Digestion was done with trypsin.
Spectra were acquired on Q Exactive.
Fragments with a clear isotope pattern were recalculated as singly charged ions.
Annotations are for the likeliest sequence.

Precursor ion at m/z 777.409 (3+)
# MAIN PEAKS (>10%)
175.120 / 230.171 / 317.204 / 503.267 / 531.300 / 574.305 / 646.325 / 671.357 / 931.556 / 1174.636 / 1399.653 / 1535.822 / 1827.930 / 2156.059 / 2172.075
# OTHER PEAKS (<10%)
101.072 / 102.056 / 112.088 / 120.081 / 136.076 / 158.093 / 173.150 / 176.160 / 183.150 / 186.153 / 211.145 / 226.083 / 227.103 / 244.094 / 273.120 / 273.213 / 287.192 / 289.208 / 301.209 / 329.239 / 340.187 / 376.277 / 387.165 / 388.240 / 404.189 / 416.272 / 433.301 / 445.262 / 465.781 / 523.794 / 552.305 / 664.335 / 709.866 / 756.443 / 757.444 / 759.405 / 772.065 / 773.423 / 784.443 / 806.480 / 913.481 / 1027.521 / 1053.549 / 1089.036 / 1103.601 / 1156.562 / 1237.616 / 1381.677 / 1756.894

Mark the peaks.
931.556 (y6), 230.171 (cleaved tag), 503.267 (b3), 175.120 (y1), 574.305 (b4), 1399.653 (b12), 671.357 (b5), 1174.636 (y9), 1827.930 (y15), 784.443 (b6), 913.481 (b7), 1103.601 (y8), 1756.894 (y14), 287.192 (b1), 244.094 (EN internal), 102.056 (imm. E), 388.240 (b2), 183.150 (PI-CO internal), 756.443 (a6), 158.093 (y1-NH3), 1156.562 (b9), 340.187 (PIE internal), 226.083 (EN-H2O internal), 552.305 (y8++), 523.794 (y7++), 211.145 (PI internal), 1027.521 (b8), 112.088 (imm. R-NH3), 273.120 (y2-NH3), 404.189 (y3), 387.165 (y3-NH3)

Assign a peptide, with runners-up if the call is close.
[+229.1629]-GTDAPIENEAGN[+0.9840]GLK[+229.1629]NDR - 90%